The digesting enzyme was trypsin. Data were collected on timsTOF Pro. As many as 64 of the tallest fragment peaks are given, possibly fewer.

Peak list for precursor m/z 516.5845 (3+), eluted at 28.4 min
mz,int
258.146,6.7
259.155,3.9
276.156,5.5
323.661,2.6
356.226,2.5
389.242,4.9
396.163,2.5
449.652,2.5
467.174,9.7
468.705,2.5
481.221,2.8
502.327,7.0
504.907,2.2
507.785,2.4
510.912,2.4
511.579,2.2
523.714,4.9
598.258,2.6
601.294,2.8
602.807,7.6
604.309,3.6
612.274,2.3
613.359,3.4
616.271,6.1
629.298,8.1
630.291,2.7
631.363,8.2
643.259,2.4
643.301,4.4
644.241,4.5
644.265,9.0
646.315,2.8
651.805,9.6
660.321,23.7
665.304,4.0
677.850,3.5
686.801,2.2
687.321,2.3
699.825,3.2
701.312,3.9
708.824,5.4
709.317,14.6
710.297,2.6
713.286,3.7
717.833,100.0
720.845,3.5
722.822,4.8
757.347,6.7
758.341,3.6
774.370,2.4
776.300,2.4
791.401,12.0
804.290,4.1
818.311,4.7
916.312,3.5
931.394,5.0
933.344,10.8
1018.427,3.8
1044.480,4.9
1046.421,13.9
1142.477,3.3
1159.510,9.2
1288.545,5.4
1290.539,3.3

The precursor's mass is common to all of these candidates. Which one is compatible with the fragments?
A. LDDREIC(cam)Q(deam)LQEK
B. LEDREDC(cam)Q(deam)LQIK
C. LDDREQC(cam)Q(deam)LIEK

Answer: C
Looking at matched b and y ions, we get 7 for A, 5 for B and 14 for C.

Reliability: very high, 99%
Annotation: 276.156 y2 | 389.242 y3 | 502.327 y4 | 631.363 y5 | 791.401 y6 | 602.807 y9++ | 660.321 y10++ | 717.833 y11++ | 629.298 b5 | 757.347 b6 | 1046.421 b8 | 523.714 b8++ | 1159.510 b9 | 701.312 b11++ | 258.146 y2-H2O | 613.359 y5-H2O | 774.370 y6-NH3 | 651.805 y10-NH3++ | 708.824 y11-H2O++ | 709.317 y11-NH3++ | 612.274 b5-NH3 | 1142.477 b9-NH3 | 601.294 a5 | 1018.427 a8 | 510.912 prec-NH3+++